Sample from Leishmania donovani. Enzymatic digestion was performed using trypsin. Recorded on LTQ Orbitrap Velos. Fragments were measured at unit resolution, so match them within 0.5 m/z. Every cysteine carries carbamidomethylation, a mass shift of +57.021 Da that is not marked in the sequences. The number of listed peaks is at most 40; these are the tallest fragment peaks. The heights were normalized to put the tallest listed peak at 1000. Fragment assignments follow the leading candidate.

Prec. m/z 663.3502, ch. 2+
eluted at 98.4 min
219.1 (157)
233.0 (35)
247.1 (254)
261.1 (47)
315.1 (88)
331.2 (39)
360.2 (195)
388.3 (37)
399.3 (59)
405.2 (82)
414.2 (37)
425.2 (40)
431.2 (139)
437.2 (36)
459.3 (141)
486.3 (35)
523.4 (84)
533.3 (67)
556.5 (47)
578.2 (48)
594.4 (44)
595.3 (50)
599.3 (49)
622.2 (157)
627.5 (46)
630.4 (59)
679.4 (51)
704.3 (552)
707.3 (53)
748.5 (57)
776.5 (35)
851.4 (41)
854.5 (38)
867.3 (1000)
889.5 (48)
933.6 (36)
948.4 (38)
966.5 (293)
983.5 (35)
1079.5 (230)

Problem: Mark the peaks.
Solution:
405.2,y(3) +TER
533.3,y(4) +Q
704.3,y(6) +GN
867.3,y(7) +Y
966.5,y(8) +V
1079.5,y(9) +L
247.1,b(2) +VF
360.2,b(3) +L
459.3,b(4) +V
622.2,b(5) +Y
679.4,b(6) +G
315.1,y(5)-H2O²⁺
425.2,y(7)-H2O²⁺
948.4,y(8)-H2O
776.5,b(7)-NH3
219.1,a(2)
431.2,a(4)
594.4,a(5)

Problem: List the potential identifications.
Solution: VFLVYGNQTER - very strong, 99%

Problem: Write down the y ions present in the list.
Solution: y3, y4, y6, y7, y8 and y9.

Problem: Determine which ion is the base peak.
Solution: m/z 867.3: y(7), the last 7 residues (YGNQTER), charge 1+.

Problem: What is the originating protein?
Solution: NADH-cytochrome b5 reductase (CGC21_33410, A0A3Q8I8J2), residues 198 to 208 (shared; other genes: 1).

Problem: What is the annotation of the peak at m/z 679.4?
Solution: The peak at m/z 679.4 is b(6): the first 6 residues (VFLVYG), charge 1+.